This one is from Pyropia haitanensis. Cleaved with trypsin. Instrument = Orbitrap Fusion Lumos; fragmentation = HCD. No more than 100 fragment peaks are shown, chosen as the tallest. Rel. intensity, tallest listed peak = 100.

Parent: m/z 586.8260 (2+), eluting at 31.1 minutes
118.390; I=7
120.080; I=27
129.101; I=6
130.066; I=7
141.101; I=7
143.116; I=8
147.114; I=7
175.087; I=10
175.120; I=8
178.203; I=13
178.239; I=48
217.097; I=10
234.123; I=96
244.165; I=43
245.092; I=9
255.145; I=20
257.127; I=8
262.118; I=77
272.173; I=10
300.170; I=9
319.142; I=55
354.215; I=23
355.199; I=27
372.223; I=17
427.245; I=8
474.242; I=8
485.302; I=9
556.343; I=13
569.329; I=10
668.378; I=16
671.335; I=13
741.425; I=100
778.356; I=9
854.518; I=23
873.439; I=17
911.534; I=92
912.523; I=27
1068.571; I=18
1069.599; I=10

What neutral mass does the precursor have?
Taking the proton mass 1.00728 off the m/z and then multiplying by 2 gives 1171.637 Da.

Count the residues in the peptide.
11 residues long.

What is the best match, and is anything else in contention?
NFGIGQAIQPK
Match confidence: confident

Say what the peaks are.
147.114 y1, 244.165 y2, 372.223 y3, 485.302 y4, 556.343 y5, 741.425 y7, 854.518 y8, 911.534 y9, 262.118 b2, 319.142 b3, 129.101 y1-H2O, 354.215 y3-H2O, 355.199 y3-NH3, 245.092 b2-NH3, 234.123 a2, 120.080 immonium F